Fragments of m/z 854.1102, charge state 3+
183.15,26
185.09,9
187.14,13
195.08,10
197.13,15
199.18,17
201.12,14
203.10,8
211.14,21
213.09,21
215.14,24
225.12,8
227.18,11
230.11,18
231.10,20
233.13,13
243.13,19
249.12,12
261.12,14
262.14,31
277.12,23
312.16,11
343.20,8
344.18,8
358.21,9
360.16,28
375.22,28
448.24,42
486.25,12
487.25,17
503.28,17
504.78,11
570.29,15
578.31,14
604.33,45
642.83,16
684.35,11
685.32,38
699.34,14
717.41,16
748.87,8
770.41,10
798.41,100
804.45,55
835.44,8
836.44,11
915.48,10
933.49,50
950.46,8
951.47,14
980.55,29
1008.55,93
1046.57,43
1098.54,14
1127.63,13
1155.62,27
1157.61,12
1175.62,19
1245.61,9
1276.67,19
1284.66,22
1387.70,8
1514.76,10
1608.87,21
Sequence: VNDRAELPIFETELESLTQLDK - 0.99
Mods: none
Chemical formula: C112H182N28O40
Precursor error: +0.8 ppm
Share of listed intensity explained: 83%
Bonds covered: 15 of 21
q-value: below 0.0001
Protein match: Fructosamine kinase (VSAL_I1385, B6EKI4)
Protein positions: 47-68
Species: Aliivibrio salmonicida
Neutral mass: 2559.309 Da
Residues whose order the peaks leave open: V1-E6, D21-K22
Ions assigned: 798.41 [b7], 1008.55 [b9], 804.45 [y7], 933.49 [y8], 604.33 [y5], 1046.57 [y9], 448.24 [b8(2+)], 685.32 [b6], 262.14 [y2], 980.55 [a9], 375.22 [y3], 1155.62 [b10], 183.15 [internal LP-28], 215.14 [internal LT], 277.12 [internal FE], 1284.66 [b11], 213.09 [internal ET-18], 211.14 [internal LP], 231.10 [internal ET], 1175.62 [y10], 243.13 [internal EL], 1276.67 [y11], 230.11 [internal TQ], 487.25 [internal PIFE], 503.28 [y4], 717.41 [y6], 642.83 [b11(2+)], 197.13 [internal LT-18], 201.12 [internal SL], 578.31 [b10(2+)], 1127.63 [a10], 187.14 [internal LT-28], 249.12 [internal FE-28], 486.25 [y4-17], 1157.61 [y10-18], 684.35 [b12-18(2+)], 504.78 [b9(2+)], 770.41 [a7], 1514.76 [b13], 915.48 [y8-18], 358.21 [internal PIF], 1387.70 [y12-18], 225.12 [internal EL-18], 748.87 [b13-18(2+)], 203.10 [internal ET-28], 344.18 [internal TEL], 343.20 [internal LTQ]

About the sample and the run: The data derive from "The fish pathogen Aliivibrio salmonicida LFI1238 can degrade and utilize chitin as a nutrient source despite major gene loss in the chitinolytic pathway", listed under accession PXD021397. This sample is of Aliivibrio salmonicida LFI1238 origin. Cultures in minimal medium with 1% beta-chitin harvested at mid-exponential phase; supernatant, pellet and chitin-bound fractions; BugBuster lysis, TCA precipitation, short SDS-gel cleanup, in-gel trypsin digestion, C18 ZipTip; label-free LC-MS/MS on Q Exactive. Sample conditions: strain: LFI1238; medium: minimal medium with 1% beta-chitin as sole carbon source; time: mid-exponential phase. Enzymatic digestion was performed using trypsin. The instrument in this experiment was Q Exactive; ions were fragmented by HCD.